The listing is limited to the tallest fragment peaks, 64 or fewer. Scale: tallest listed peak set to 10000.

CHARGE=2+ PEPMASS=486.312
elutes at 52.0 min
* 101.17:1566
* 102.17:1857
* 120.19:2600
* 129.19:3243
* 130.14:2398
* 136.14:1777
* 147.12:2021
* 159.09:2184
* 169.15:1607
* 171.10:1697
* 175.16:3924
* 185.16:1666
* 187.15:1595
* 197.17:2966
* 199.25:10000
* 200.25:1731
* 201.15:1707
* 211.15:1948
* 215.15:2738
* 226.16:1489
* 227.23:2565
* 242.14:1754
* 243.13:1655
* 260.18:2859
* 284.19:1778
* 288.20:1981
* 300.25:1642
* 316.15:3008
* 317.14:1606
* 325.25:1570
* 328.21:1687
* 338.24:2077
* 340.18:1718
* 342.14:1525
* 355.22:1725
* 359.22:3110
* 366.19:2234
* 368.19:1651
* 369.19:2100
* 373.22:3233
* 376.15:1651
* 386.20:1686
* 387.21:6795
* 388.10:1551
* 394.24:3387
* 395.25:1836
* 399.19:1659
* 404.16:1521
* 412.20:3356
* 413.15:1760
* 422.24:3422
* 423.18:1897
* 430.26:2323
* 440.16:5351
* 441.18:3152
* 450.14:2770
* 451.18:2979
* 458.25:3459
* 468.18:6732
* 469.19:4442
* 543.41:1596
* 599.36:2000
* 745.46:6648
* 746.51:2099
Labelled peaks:
* 129.19 = y1-H2O+
* 147.12 = y1+
* 199.25 = a2+
* 227.23 = b2+
* 242.14 = y2-H2O+
* 260.18 = y2+
* 359.22 = y3+
* 373.22 = y7++
* 430.26 = y4+
* 543.41 = y5+
* 745.46 = y7+
* 746.51 = y7+ isotope
Candidate: LLSDIAVLK [99%]
Modifications: none | Molecular formula: C45H82N10O13 | Backbone bonds with an ion: 6 of 8 | Observed mass: 970.609 Da

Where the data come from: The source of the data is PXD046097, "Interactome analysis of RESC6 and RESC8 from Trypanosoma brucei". The sample was prepared from Trypanosoma brucei. The sample: strain: procyclic form 29-13; material: mitochondrial extract; extract: streptavidin pulldown of biotinylated proteins; genotype: RESC6-TurboID, RESC14 RNAi. Proteolysis was carried out with trypsin. Run on Orbitrap Fusion Lumos, fragmented with HCD. Fragment m/z values are accurate only to about 0.5.